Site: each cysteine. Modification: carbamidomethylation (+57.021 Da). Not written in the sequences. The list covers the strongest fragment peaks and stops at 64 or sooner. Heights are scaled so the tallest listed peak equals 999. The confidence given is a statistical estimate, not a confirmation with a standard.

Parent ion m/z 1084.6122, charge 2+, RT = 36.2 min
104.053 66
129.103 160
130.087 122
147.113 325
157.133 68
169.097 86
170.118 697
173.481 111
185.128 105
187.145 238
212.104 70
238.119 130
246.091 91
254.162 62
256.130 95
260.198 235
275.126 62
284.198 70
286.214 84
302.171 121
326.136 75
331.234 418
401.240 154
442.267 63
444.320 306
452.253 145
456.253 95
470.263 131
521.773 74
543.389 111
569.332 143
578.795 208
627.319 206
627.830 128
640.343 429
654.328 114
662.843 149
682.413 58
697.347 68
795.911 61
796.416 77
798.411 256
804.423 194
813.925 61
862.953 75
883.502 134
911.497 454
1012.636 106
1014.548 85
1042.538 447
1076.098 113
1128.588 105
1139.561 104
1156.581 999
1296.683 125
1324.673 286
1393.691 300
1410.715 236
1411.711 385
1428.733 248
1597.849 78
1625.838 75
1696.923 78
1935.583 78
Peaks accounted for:
104.053: Imm-M
129.103: y1-H2O
130.087: y1-NH3
147.113: y1
157.133: internal AI-CO
169.097: internal PA
185.128: internal AI
212.104: internal NP
238.119: internal PAS-H2O
246.091: internal MN
254.162: b2
256.130: internal PAS
260.198: y2
284.198: internal VIA
302.171: internal SK[hydroxyisobutyryl]
331.234: y3
401.240: internal SK[hydroxyisobutyryl]V
444.320: y4
470.263: internal PASK[hydroxyisobutyryl]
521.773: b10++
543.389: y5
569.332: internal PASK[hydroxyisobutyryl]V
578.795: b11++
627.319: b12++
640.343: b6
654.328: b13-NH3++
662.843: b13++
682.413: internal PASK[hydroxyisobutyryl]VI
697.347: b14-H2O++
798.411: b8
804.423: b15-H2O++
862.953: b16++
883.502: a9
911.497: b9
1012.636: y9
1014.548: a10
1042.538: b10
1076.098: prec-NH3++
1128.588: a11
1139.561: b11-NH3
1156.581: b11
1296.683: a13
1324.673: b13
1393.691: b14-H2O
1411.711: b14
1597.849: a15
1625.838: b15
1696.923: y16-H2O
Interpretation: RPISADSAIMNPASK[hydroxyisobutyryl]VIALK (confidence 0.90)
Modified residues: hydroxyisobutyrylation on K15 | Chemical formula: C95H166N26O29S | Calculated mass: 2167.2035 Da | Precursor mass error: +2.9 ppm | Bond coverage: 14 of 19 | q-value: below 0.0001 | Observed mass: 2167.210 Da

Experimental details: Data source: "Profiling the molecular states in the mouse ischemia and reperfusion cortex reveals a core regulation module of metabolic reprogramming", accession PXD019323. The sample comes from Mus musculus. Digestion was done with trypsin. MS instrument: Q Exactive Plus | fragmentation: HCD.